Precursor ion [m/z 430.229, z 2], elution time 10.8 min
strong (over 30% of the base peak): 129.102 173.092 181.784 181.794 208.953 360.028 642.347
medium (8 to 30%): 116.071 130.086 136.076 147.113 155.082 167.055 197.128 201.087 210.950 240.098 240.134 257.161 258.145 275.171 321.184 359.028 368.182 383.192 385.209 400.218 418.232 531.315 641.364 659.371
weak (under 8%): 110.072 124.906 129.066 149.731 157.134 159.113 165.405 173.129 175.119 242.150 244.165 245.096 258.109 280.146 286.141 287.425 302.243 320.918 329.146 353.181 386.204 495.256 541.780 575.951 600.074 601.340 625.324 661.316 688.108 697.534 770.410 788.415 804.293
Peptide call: AEQLE(+14.02)QK (probable, 90%)
Modifications: methylation on E5 | Molecular formula: C36H62N10O14 | Calculated monoisotopic mass: 858.4447 Da | Explained intensity: 41% | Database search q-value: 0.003 | Precursor neutral mass: 858.443 Da
Peaks accounted for:
- y1-H2O, 129.102
- y1-NH3, 130.086
- y1, 147.113
- a2, 173.092
- b2, 201.087
- y2-H2O, 257.161
- y2-NH3, 258.145
- y2, 275.171
- y5-H2O²⁺, 321.184
- b3, 329.146
- QLE(+14.02) internal, 385.209
- y3-H2O, 400.218
- y3, 418.232
- y4, 531.315
- y5-H2O, 641.364
- y5-NH3, 642.347
- y5, 659.371
- y6-H2O, 770.410
- y6, 788.415

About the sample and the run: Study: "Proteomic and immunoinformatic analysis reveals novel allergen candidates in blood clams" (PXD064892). Digestion enzyme: trypsin. Measured on Orbitrap Exploris 240.